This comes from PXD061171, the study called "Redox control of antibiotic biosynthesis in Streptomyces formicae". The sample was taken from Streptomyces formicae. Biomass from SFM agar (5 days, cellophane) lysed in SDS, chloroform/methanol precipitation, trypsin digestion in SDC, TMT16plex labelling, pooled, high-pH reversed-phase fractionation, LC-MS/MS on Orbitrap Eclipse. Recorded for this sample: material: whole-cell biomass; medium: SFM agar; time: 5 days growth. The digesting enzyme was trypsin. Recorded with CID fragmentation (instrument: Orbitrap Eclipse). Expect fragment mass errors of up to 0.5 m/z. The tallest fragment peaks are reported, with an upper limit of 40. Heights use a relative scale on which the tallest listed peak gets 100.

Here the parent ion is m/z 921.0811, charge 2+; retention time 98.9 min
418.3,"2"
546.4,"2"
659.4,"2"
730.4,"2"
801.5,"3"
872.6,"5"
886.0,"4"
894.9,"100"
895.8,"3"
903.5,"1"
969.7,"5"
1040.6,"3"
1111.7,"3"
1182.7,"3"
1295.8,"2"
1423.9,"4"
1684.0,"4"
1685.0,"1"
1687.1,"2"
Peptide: (tmtpro)-LQLAAAPALSTVLLR
Certainty: almost certain, 99%
Elemental formula: C78[13C]7H150N20[15N]2O22
Theoretical neutral mass: 1840.1471 Da
Mass error: +0.3 ppm
Explained intensity: 11%
Protein's organism: Streptomyces formicae
Measured neutral mass: 1840.148 Da
Order not fixed by the main ion series: A5-R15
Peak identities: y(11)+ at 1111.7, y(12)+ +A at 1182.7, y(13)+ +L at 1295.8, b(1)+ +(tmtpro)-L at 418.3, b(2)+ +Q at 546.4, b(3)+ +L at 659.4, b(4)+ +A at 730.4